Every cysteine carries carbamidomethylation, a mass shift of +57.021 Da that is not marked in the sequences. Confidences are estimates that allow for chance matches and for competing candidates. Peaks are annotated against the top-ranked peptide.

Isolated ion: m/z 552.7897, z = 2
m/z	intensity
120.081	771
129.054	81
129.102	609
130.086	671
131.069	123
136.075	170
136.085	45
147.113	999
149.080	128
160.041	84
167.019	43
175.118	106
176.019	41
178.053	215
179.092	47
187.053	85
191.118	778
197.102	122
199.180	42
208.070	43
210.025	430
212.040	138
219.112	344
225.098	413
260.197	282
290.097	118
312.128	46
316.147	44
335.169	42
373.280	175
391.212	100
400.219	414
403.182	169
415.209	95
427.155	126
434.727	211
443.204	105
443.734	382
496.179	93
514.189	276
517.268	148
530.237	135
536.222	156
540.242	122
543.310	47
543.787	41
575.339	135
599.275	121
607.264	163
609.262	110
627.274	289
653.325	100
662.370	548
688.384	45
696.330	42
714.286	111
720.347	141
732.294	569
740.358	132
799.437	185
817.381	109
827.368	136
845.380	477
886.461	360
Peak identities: 147.113: y1+, 260.197: y2+, 373.280: y3+, 575.339: y5+, 662.370: y6+, 799.437: y7+, 400.219: y7++, 886.461: y8+, 443.734: y8++, 517.268: y9++, 219.112: b2+, 443.204: b4+, 530.237: b5+, 732.294: b7+, 845.380: b8+, 129.102: y1-H2O+, 130.086: y1-NH3+, 391.212: y7-H2O++, 434.727: y8-H2O++, 714.286: b7-H2O+, 827.368: b8-H2O+, 191.118: a2+, 415.209: a4+, 817.381: a8+, 543.787: p-H2O++, 197.102: int. SH-CO, 225.098: int. SH, 290.097: int. SSD, 312.128: int. SHS, 316.147: int. SDL, 403.182: int. SSDL, 427.155: int. HSSD, 120.081: imm F
Ranking:
- AFSHSSDLIK - high, 99%
Formula: C49H77N13O16
Theoretical neutral mass: 1103.5611 Da
Mass error: +3.4 ppm
Matched intensity: 73%
Protein: Zinc finger protein with KRAB and SCAN domains 3 (Zkscan3, Q91VW9)
Residues: 377-386
Neutral mass: 1103.565 Da
Residues whose order the peaks leave open: S6-D7

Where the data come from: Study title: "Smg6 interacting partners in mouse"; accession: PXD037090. Sample organism: Mus musculus. The sample: material: testis lysate; treatment: immunoprecipitation with anti-SMG6. The digestion used trypsin. Acquisition: HCD on LTQ Orbitrap Elite.